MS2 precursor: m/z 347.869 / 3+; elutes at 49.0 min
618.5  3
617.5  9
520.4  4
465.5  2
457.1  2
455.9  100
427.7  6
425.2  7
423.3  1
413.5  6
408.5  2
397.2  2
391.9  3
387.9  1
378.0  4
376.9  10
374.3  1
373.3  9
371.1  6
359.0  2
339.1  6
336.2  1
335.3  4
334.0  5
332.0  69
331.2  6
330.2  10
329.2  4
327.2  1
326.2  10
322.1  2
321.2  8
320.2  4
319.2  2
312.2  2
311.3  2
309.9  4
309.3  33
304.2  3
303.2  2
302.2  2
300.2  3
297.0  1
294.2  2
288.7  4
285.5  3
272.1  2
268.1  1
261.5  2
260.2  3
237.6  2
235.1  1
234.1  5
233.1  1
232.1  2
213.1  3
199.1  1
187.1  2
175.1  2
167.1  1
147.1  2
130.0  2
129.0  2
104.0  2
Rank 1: MGHVPFLLK
Confidence in the match: 0.99
Elemental formula: C50H80N12O10S; Share of listed intensity explained: 47%; Backbone bonds with an ion: 7 of 8; Observed mass: 1040.585 Da; Order not fixed by the main ion series: G2-H3
Assigned peaks: 455.9 y8++; 309.3 y5++; 326.2 b3+; 617.5 y5+; 373.3 y3+; 425.2 b4+; 335.3 b6++; 520.4 y4+; 260.2 y2+; 391.9 b7++; 213.1 b4++; 618.5 y5+ M+1; 147.1 y1+; 374.3 y3+ M+1

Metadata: The sample derives from Acidithiobacillus caldus. The proteins underwent trypsin digestion. MS2 spectra: CID, acquired on LTQ Orbitrap Elite. Fragment m/z values are accurate only to about 0.5.